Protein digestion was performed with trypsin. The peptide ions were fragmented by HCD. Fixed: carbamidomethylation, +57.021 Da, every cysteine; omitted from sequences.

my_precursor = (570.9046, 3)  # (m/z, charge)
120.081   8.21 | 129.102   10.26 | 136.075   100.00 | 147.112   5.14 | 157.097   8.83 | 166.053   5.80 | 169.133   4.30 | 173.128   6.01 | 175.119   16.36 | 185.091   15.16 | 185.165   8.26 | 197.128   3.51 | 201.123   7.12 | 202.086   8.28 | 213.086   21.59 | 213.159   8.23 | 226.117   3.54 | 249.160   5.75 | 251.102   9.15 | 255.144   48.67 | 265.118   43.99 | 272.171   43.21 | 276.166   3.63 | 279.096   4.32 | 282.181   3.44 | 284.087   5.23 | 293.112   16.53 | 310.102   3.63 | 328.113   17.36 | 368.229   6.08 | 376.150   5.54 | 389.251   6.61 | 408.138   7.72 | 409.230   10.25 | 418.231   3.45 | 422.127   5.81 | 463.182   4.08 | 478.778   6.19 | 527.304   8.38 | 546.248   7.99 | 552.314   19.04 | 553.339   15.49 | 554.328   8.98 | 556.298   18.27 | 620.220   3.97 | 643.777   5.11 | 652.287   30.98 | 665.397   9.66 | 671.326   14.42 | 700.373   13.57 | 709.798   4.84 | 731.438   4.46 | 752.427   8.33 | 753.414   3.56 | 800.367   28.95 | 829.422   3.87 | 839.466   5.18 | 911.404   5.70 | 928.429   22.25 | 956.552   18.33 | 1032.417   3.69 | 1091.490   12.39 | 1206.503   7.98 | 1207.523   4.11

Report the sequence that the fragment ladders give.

Precursor m/z 570.9046 at 3+ works out to 1709.692 Da neutral mass.

Starting from water plus a proton (19.018), the y series reads from the C-terminus:
y1 175.119: +156.101 = R
y2 272.171: +97.052 = P
y3 409.230: +137.059 = H
y4 556.298: +147.068 = F
y5 671.326: +115.028 = D
y6 800.367: +129.041 = E
y7 928.429: +128.062 = Q
y8 1091.490: +163.061 = Y
y9 1206.503: +115.013 = D
How far from the last y ion to MH+? 504.20 = a gap, left open

In the b series, reading runs from the N-terminus and begins at a proton (1.007):
b2 293.112: +292.105 = a mass that would fit E + Y
b3 408.138: +115.026 = D
b5 620.220: +212.082 = a mass that would fit D + P

Between the cleavages of b 408.138 and y 1206.503, by the precursor mass: 97.07 = P

Sequence with mass gaps: [292.105 Da]DPDYQEDFHPR.

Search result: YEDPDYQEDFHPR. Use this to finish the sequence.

Gap 292.105 -> YE (292.106)
The whole peptide comes to 1709.696 Da, against 1709.692 measured.

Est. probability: 0.99
Ions assigned: immonium F 120.081; immonium Y 136.075; y1 175.119; DP-CO internal 185.091; DP internal 213.086; DY-CO internal 251.102; y2-NH3 255.144; a2 265.118; y2 272.171; DY internal 279.096; b2 293.112; DPD internal 328.113; PDY internal 376.150; b3 408.138; y3 409.230; y8++ 546.248; y4 556.298; b5 620.220; y10-NH3++ 643.777; y10++ 652.287; y5 671.326; y11++ 709.798; y6 800.367; y7-NH3 911.404; y7 928.429; y8 1091.490; y9 1206.503